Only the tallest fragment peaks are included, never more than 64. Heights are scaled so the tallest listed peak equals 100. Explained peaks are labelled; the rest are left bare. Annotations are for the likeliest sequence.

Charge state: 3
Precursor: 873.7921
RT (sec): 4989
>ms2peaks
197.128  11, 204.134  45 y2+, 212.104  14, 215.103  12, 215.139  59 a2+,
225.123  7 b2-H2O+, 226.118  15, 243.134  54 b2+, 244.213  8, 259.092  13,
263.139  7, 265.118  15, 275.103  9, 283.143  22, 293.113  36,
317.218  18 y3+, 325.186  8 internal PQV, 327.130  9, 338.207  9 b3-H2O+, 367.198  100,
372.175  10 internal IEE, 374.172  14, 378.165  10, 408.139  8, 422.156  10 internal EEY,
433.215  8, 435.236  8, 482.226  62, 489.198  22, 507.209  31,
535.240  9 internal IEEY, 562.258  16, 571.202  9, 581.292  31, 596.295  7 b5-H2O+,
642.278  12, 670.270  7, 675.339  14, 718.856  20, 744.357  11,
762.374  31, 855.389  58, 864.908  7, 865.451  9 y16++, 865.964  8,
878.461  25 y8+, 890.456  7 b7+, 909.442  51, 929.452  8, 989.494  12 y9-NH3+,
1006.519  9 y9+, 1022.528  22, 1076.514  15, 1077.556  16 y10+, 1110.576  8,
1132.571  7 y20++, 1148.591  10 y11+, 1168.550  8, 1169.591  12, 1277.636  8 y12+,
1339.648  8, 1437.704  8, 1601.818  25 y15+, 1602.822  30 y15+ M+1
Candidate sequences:
1. ELIEEYLKPQVEAAQGFDEILGK (confidence 99%)
Modified residues: none
Elemental formula: C119H187N27O39
Backbone bonds with an ion: 11 of 22
Species: Entamoeba histolytica
Neutral mass: 2618.354 Da
Order taken from the database: E1-L2, E4-L7, P9-V11, G16-I20, G22-K23

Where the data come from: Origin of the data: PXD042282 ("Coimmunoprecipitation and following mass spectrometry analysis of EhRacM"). Organism of origin: Entamoeba histolytica HM-1:IMSS. Conditions of this sample: strain: HM-1:IMSS; material: trophozoites; genotype: HA-EhRacM overexpression; treatment: DSP crosslinking; medium: BIS medium; extract: anti-HA co-immunoprecipitation eluate. The peptides result from digestion with trypsin. The experiment used Orbitrap Fusion Lumos as its mass spectrometer.